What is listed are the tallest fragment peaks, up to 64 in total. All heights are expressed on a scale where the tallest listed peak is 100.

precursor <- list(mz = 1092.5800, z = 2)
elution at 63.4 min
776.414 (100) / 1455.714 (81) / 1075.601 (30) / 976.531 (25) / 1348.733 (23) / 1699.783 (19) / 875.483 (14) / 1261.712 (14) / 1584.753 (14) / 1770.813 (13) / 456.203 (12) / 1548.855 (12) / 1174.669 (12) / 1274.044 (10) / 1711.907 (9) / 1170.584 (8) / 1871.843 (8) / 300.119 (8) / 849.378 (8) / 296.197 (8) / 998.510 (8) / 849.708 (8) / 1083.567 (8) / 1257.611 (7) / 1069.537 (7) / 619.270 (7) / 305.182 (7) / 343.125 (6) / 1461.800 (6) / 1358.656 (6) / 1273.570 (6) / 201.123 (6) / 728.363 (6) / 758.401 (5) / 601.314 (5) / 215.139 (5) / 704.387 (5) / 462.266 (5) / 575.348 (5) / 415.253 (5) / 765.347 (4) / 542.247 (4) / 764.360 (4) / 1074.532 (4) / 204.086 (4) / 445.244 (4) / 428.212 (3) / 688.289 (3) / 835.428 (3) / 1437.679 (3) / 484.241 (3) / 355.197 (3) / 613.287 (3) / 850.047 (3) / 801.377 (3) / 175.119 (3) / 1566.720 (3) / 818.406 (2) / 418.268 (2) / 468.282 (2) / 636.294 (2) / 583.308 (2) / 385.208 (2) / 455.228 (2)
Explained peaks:
305.182	y3 +GTK
418.268	y4 +L
776.414	y8
875.483	y9 +V
976.531	y10 +T
1075.601	y11 +V
1174.669	y12 +V
1261.712	y13 +S
1348.733	y14 +S
1548.855	y16 +SL
1711.907	y17 +Y
636.294	b6
758.401	y8-H2O
343.125	b4-NH3
455.228	b5-H2O
456.203	b5-NH3
619.270	b6-NH3
818.406	b8-H2O
1083.567	parent-H2O 2+
201.123	int. SL
385.208	int. TVPS
Best hit: QSSGLYSLSSVVTVPSSSLGTK
Conf.: 0.90
Chemical formula: C94H158N24O35; Precursor mass error: +6.1 ppm; Explained intensity: 49%; Bonds covered: 11 of 21; From protein: Immunoglobulin heavy constant gamma 4 (IGHG4, P01861); Location: 58-79; Species: Homo sapiens; Order not shown by the fragments: Q1-L5, S7-L8, P15-S18, G20-K22

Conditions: In terms of species, the sample is from Homo sapiens. Sample details: material: serum antibodies; extract: desmoglein affinity-purified (bound) fraction; method: LC-MS/MS, Q Exactive Plus. The data were collected using HCD fragmentation.